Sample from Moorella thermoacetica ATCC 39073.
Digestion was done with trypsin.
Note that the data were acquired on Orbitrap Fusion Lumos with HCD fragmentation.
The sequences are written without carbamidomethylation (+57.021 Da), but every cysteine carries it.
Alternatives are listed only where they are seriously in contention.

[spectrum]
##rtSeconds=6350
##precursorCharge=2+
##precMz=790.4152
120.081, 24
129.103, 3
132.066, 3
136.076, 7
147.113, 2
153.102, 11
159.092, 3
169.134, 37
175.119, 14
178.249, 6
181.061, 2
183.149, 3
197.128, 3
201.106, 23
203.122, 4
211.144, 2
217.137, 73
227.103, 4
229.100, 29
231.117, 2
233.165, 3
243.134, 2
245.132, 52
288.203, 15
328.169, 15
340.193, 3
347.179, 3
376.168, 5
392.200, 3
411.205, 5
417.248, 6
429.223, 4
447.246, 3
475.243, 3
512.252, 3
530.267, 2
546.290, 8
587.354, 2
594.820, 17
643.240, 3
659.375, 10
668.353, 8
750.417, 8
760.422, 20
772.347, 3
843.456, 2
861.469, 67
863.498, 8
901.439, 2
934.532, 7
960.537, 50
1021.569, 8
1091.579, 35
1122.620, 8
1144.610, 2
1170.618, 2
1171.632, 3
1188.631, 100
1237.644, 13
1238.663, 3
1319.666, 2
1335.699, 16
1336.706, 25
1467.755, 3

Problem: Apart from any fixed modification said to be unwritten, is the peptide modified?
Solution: No modifications to list.

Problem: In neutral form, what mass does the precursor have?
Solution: M = (m/z − 1.00728) × 2 = 1578.816 Da.

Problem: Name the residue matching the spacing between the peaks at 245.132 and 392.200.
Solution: For a gap of 147.068, the match is phenylalanine (F), with residue mass 147.068.

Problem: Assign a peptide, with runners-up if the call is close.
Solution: LMFPMVTTLEEIR
Conf.: probable
Other candidates: IMFPMVTTLEEIR - outside chance
The sequence fits with Ile and with Leu.

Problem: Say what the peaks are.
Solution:
y10: 1188.63
a2: 217.14
y7: 861.47
b2: 245.13
y8: 960.54
y9: 1091.58
PM internal: 229.10
y11 M+1: 1336.71
imm F: 120.08
PM-CO internal: 201.11
y6: 760.42
y10++: 594.82
y11: 1335.70
PMV internal: 328.17
y2: 288.20
y1: 175.12
y5: 659.38
y4: 546.29
y11++: 668.35
y3: 417.25
MFP internal: 376.17
MV-CO internal: 203.12
b3: 392.20
y10-H2O: 1170.62
LE internal: 243.13
MV internal: 231.12
y7-H2O: 843.46
PMVTT internal: 530.27

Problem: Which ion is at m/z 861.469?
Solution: You are looking at y7 at m/z 861.469, which corresponds to the last 7 residues (TTLEEIR), charge 1+.

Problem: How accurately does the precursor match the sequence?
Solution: The error is +0.6 ppm, given a calculated m/z of 790.4148.

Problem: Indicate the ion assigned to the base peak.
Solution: At m/z 1188.631: y10, corresponding to the last 10 residues (PMVTTLEEIR), charge 1+.